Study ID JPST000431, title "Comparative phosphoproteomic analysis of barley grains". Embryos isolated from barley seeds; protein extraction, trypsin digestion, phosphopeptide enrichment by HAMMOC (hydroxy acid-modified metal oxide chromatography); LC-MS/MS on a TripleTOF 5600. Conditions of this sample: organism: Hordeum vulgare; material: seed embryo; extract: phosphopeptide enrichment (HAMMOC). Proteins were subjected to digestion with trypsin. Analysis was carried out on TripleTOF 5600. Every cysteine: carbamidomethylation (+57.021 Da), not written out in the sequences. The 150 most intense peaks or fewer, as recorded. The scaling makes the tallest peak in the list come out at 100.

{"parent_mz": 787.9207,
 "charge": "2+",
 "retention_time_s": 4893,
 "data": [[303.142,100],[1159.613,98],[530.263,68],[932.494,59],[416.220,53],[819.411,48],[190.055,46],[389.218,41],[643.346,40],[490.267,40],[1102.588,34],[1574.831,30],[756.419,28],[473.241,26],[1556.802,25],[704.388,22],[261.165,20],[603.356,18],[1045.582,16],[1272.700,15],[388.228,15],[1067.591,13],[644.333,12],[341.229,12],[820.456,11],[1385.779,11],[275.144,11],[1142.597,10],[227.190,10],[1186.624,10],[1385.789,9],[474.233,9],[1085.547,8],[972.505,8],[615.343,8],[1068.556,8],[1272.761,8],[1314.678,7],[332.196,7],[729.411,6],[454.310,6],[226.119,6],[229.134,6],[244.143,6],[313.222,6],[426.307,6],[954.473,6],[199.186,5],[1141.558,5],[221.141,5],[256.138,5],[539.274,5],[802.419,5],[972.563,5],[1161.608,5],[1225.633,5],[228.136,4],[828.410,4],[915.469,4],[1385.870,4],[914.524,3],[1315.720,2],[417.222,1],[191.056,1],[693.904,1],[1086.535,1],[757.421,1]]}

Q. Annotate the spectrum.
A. 332.196 y3+ +ANK, 389.218 y4+ +G, 490.267 y5+ +T, 603.356 y6+ +L, 704.388 y7+ +T, 819.411 y8+ +D, 932.494 y9+ +I, 1045.582 y10+ +L, 1102.588 y11+ +G, 1159.613 y12+ +G, 1272.700 y13+ +L, 1385.789 y14+ +L, 190.055 b1+ +[Acetyl]-M[Oxidation], 303.142 b2+ +L, 416.220 b3+ +L, 473.241 b4+ +G, 530.263 b5+ +G, 643.346 b6+ +L, 756.419 b7+ +I, 972.505 b9+ +DT, 1186.624 b11+ +LT, 1314.678 b13+ +GA, 915.469 y9-NH3+, 1142.597 y12-NH3+, 1067.591 b10-H2O+, 1225.633 b12-H2O+, 275.144 a2+, 388.228 a3+, 1574.831 parent+, 191.056 b1+ iso1, 417.222 b3+ iso1, 757.421 b7+ iso1

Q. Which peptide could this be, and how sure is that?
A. [Acetyl]-M[Oxidation]LLGGLIDTLTGANK [90%]

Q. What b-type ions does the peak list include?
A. b1, b2, b3, b4, b5, b6, b7, b9, b11 and b13.

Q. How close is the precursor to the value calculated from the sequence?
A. Theory gives m/z 787.9265; the error is then -7.4 ppm.

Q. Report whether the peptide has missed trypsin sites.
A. No missed cleavages.

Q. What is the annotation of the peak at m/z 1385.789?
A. m/z 1385.789 is identified as y14+, representing the last 14 residues (LLGGLIDTLTGANK), charge 1+.